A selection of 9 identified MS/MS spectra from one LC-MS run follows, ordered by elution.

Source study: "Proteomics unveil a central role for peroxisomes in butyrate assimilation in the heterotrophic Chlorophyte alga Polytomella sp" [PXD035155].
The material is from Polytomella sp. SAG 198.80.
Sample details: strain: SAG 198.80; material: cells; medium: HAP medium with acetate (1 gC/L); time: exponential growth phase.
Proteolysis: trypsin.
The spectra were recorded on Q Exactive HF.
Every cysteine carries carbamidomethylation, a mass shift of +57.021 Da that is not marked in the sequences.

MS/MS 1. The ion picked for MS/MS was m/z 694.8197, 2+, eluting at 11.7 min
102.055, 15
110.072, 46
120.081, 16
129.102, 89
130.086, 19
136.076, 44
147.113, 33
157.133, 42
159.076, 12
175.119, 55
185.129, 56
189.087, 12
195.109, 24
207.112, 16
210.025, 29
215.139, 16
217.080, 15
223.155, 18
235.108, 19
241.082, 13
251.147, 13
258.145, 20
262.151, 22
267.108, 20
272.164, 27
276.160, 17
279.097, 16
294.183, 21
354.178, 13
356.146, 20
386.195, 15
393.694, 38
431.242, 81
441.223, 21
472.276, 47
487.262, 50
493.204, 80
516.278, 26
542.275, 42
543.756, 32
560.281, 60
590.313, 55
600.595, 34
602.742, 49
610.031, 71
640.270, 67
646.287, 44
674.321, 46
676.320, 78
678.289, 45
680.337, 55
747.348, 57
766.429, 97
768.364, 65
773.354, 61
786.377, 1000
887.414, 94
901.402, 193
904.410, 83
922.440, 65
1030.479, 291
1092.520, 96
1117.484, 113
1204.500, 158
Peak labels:
ion	m/z
y1 +K	147.11
y2 +F	294.18
y3 +H	431.24
y4 +E	560.28
y6 +PE	786.38
y6(2+)	393.69
y7 +D	901.40
y9 +SE	1117.48
y10 +S	1204.50
b2 +IA	185.13
b3 +S	272.16
y1-H2O	129.10
y1-NH3	130.09
y4-H2O	542.28
y6-H2O	768.36
a2	157.13
AS internal	159.08
SE-CO internal	189.09
SE internal	217.08
EH internal	267.11
PEE internal	356.15
PEEH internal	493.20
PEEHF internal	640.27
Imm-E	102.06
Imm-H	110.07
Imm-F	120.08
Possible identities:
- IASSEDPEEHFK 0.99
Explained intensity: 56% | Bonds covered: 8 of 11 | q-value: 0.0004 | From protein: Clathrin heavy chain (PPAR00522_LOCUS12783, A0A7S0V4E8)

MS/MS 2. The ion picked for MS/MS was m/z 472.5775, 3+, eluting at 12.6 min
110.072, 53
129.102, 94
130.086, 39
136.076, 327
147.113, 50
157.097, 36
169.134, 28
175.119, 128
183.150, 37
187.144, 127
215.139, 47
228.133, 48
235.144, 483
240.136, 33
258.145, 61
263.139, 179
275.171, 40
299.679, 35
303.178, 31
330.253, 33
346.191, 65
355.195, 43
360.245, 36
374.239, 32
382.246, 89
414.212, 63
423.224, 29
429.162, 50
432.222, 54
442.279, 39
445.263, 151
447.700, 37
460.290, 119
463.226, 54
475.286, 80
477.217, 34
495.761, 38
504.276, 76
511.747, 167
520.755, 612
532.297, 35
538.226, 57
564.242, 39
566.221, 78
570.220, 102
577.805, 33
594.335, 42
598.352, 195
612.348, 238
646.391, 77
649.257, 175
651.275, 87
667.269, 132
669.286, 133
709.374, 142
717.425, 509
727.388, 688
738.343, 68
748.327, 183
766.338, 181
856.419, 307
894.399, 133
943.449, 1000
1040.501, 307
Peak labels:
ion	m/z
y1 +K	147.11
y2 +Q	275.17
y3 +V	374.24
y4 +T	475.29
y5 +H	612.35
y7 +ED	856.42
y8 +S	943.45
y9 +P	1040.50
y9(2+)	520.76
b2 +YV	263.14
y1-H2O	129.10
y1-NH3	130.09
y2-NH3	258.15
y5-H2O	594.34
y8-H2O(2+)	463.23
y9-H2O(2+)	511.75
a2	235.14
VQ internal	228.13
PSED internal	429.16
PSEDH internal	566.22
PSEDHT internal	667.27
Imm-H	110.07
Imm-Y	136.08
Possible identities:
- YVLPSEDHTVQK 0.99
Explained intensity: 51% | Bonds covered: 9 of 11 | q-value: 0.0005 | From protein: Clathrin/coatomer adaptor adaptin-like N-terminal domain-containing protein (PPAR00522_LOCUS16771, A0A7S0VJ97)

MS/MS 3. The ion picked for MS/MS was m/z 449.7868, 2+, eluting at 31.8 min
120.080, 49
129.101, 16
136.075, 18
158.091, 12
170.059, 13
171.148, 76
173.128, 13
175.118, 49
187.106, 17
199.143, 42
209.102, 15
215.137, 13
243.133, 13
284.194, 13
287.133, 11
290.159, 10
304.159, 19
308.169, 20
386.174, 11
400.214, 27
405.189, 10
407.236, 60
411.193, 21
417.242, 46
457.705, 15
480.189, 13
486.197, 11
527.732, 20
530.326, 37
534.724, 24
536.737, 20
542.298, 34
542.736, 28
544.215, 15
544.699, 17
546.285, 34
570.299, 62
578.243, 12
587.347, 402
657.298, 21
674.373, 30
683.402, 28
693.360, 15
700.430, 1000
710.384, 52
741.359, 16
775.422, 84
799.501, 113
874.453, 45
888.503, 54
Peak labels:
ion	m/z
y1 +R	175.12
y2 +E	304.16
y3 +L	417.24
y4 +I	530.33
y5 +G	587.35
y6 +L	700.43
y7 +V	799.50
b2 +VV	199.14
y1-NH3	158.09
y2-NH3	287.13
y3-NH3	400.21
y6-NH3	683.40
a2	171.15
LE-CO internal	215.14
LE internal	243.13
LGI internal	284.19
Possible identities:
- VVLGILER 0.99
Explained intensity: 68% | Bonds covered: 7 of 7 | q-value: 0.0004 | From protein: Translation initiation factor eIF2B subunit alpha (PPAR00522_LOCUS6467, A0A7S0YAX7)

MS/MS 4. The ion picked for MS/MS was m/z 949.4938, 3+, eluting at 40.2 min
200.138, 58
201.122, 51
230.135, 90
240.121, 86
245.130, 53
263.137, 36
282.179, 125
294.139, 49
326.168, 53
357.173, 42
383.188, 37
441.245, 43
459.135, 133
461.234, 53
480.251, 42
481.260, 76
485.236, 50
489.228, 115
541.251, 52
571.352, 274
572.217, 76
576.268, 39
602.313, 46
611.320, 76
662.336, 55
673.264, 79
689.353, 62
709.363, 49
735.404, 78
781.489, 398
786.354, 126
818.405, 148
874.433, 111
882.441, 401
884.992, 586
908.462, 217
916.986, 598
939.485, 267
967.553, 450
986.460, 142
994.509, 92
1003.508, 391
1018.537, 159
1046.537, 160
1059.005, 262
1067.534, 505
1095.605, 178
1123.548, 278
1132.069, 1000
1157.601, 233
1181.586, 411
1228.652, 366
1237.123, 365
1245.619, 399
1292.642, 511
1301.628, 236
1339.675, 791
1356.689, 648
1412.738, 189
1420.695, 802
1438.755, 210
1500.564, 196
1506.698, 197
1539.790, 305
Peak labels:
ion	m/z
y5	611.32
y7(2+) +NR	441.25
y11(2+)	662.34
y16(2+)	939.49
y17(2+) +Q	1003.51
y18(2+) +Q	1067.53
y19(2+) +E	1132.07
y20(2+) +V	1181.59
y21(2+) +Q	1245.62
b3 +NLE	357.17
b4 +Q	485.24
y13-NH3	1506.70
y15-NH3(2+)	874.43
y17-H2O(2+)	994.51
y19-NH3(2+)	1123.55
y21-NH3(2+)	1237.12
y22-NH3(2+)	1301.63
a2	200.14
Possible identities:
- NLEQVEQQIQLISAEQNNRPNPQR 0.90
Explained intensity: 32% | Bonds covered: 9 of 23 | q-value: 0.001 | From protein: Ubiquitin conjugation factor E4 core domain-containing protein (PPAR00522_LOCUS21428, A0A7S0YT21)

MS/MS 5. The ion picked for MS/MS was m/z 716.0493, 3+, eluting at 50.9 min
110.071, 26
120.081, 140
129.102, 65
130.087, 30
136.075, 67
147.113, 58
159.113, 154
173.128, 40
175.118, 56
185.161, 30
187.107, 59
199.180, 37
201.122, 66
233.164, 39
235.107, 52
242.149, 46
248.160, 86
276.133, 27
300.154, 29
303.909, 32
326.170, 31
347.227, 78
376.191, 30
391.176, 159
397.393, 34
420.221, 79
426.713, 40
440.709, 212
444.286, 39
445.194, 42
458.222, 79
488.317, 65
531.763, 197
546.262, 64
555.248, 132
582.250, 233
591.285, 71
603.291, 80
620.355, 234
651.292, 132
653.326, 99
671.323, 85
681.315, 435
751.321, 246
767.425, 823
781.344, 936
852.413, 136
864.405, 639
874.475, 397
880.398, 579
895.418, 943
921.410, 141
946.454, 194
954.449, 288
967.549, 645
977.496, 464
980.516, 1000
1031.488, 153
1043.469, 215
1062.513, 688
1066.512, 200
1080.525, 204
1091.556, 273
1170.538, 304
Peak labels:
ion	m/z
y1 +K	147.11
y2 +T	248.16
y3 +V	347.23
y6 +SSV	620.36
y7 +F	767.43
y9 +SL	967.55
y16(2+)	874.48
y18(2+) +PD	980.52
b2 +SV	187.11
b10	1066.51
y1-H2O	129.10
y1-NH3	130.09
a2	159.11
PEV internal	326.17
PDARD internal	555.25
Imm-F	120.08
Possible identities:
- SVPDARDPEVLSLFSSVVTK 0.90
Explained intensity: 31% | Bonds covered: 9 of 19 | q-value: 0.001 | From protein: Exportin-1 C-terminal domain-containing protein (PPAR00522_LOCUS10699, A0A7S0UXQ6)

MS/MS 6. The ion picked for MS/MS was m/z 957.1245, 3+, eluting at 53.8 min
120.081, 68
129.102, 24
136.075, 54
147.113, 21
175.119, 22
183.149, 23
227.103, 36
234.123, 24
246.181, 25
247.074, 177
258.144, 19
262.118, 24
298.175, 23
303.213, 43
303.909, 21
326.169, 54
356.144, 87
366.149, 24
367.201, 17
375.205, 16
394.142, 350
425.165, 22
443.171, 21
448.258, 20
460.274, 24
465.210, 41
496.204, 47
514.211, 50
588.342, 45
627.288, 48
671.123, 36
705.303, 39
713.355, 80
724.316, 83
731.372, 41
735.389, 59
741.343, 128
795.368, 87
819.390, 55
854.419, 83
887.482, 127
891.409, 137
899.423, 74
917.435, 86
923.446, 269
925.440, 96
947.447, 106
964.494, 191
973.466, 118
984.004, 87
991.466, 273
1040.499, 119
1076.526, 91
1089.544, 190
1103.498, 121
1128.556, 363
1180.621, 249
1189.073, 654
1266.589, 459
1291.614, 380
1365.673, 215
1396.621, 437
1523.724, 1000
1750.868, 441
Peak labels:
ion	m/z
y1 +K	147.11
y2 +V	246.18
y4 +AM	448.26
y7 +DTM	795.37
y12	1365.67
y16	1750.87
y22(2+)	1189.07
b2 +MD	247.07
b3 +F	394.14
y1-H2O	129.10
a3	366.15
PE internal	227.10
SAV internal	258.14
VPE internal	326.17
PEE internal	356.14
PEESA internal	514.21
Imm-F	120.08
Possible identities:
- MDFVPEESALNLSAVEVDKDTMAMVK 0.90
Explained intensity: 28% | Bonds covered: 9 of 25 | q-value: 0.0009 | From protein: 40S ribosomal protein S17 (PPAR00522_LOCUS21847, A0A7S0VP61)

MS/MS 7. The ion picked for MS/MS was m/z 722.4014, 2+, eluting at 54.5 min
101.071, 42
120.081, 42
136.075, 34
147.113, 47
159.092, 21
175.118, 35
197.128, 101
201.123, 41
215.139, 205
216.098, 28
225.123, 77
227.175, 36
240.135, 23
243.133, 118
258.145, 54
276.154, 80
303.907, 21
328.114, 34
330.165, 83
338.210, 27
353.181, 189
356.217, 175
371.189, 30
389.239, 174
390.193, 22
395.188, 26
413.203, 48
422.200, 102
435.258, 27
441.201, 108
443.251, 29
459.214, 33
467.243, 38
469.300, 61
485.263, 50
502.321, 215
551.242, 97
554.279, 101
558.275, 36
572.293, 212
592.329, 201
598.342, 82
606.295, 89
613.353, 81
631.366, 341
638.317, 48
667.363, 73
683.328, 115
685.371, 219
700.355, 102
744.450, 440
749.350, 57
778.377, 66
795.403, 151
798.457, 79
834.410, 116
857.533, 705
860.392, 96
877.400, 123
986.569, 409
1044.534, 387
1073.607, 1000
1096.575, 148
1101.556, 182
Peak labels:
ion	m/z
y1 +K	147.11
y2 +E	276.15
y3 +L	389.24
y4 +L	502.32
y5 +E	631.37
y6 +I	744.45
y7 +L	857.53
y8 +E	986.57
y9 +S	1073.61
b2 +EL	243.13
b3 +Q	371.19
b6 +SEL	700.36
y2-H2O	258.15
y5-H2O	613.35
y10-H2O(2+)	592.33
b2-H2O	225.12
b3-H2O	353.18
b4-NH3	441.20
b6-NH3	683.33
a2	215.14
QS internal	216.10
LI internal	227.18
SEL internal	330.17
ELI-H2O internal	338.21
ELI internal	356.22
SELI internal	443.25
LIEL internal	469.30
ELIE internal	485.26
Imm-Q	101.07
Possible identities:
- ELQSELIELLEK 0.99
Explained intensity: 63% | Bonds covered: 10 of 11 | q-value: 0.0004 | From protein: Clathrin heavy chain (PPAR00522_LOCUS12783, A0A7S0V4E8)

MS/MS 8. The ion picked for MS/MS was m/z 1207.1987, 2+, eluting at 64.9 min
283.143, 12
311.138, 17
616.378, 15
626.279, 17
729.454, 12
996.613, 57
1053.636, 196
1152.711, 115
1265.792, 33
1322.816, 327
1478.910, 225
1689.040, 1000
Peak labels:
ion	m/z
y6	616.38
y7 +I	729.45
y10 +PGL	996.61
y11 +G	1053.64
y12 +V	1152.71
y13 +I	1265.79
y14 +G	1322.82
y16 +GV	1478.91
y18 +PI	1689.04
b2 +FY	311.14
b5 +LSD	626.28
a2	283.14
Possible identities:
- FYLSDVPIGVGIVGPGLIGGTLIR 0.90
Explained intensity: 100% | Bonds covered: 11 of 23 | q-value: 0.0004 | From protein: ACT domain-containing protein (PPAR00522_LOCUS12570, A0A7S0V0Y4)

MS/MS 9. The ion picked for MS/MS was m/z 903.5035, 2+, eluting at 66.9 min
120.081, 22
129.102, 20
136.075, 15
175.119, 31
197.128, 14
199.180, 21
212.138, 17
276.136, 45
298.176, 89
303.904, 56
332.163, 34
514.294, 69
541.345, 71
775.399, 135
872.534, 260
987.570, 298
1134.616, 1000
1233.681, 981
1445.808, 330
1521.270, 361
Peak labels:
ion	m/z
y1 +R	175.12
y5	541.35
y8 +LAF	872.53
y9 +D	987.57
b3 +(ac)-AAI	298.18
PV internal	197.13
M(ox)K internal	276.14
AIM(ox) internal	332.16
Imm-F	120.08
Possible identities:
- (ac)-AAIM(ox)KVFDLAFGPVIR 0.90
Explained intensity: 22% | Bonds covered: 5 of 15 | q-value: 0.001 | From protein: Cytochrome b-c1 complex subunit 7 (PPAR00522_LOCUS2184, A0A6U0U149)